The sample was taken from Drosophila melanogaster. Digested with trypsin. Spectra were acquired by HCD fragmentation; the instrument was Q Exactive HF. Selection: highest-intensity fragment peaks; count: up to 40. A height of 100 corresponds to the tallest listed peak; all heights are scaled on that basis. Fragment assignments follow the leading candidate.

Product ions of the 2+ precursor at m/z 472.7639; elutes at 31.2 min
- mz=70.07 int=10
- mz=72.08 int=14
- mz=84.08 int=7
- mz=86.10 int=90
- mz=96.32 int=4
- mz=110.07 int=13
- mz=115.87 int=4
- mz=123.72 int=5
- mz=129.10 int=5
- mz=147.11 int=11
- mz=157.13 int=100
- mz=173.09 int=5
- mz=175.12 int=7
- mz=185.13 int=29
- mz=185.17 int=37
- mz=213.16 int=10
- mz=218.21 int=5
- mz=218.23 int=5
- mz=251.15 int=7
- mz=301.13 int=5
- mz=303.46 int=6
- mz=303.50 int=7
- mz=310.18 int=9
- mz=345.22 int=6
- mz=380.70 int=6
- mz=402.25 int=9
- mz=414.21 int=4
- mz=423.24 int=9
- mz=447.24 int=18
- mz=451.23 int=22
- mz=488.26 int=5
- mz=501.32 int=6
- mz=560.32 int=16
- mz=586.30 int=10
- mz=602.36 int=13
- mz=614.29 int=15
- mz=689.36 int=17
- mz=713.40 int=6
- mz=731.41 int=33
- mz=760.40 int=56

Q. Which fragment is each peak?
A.
| m/z | ion |
|---|---|
| 157.13 | a2+ |
| 86.10 | L/I immonium |
| 760.40 | y6+ |
| 185.13 | b2+ |
| 451.23 | internal AELH |
| 447.24 | y3+ |
| 689.36 | y5+ |
| 560.32 | y4+ |
| 110.07 | H immonium |
| 147.11 | y1+ |
| 310.18 | y2+ |
| 251.15 | internal LH |
| 84.08 | K-NH3 immonium |
| 380.70 | y6++ |
| 129.10 | y1-H2O+ |
| 301.13 | internal HY |
| 414.21 | internal LHY |

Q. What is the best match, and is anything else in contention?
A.
1. ALAELHYK: confident

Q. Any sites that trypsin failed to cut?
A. None present.

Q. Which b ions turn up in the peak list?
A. b2.

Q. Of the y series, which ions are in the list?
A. y1, y2, y3, y4, y5 and y6.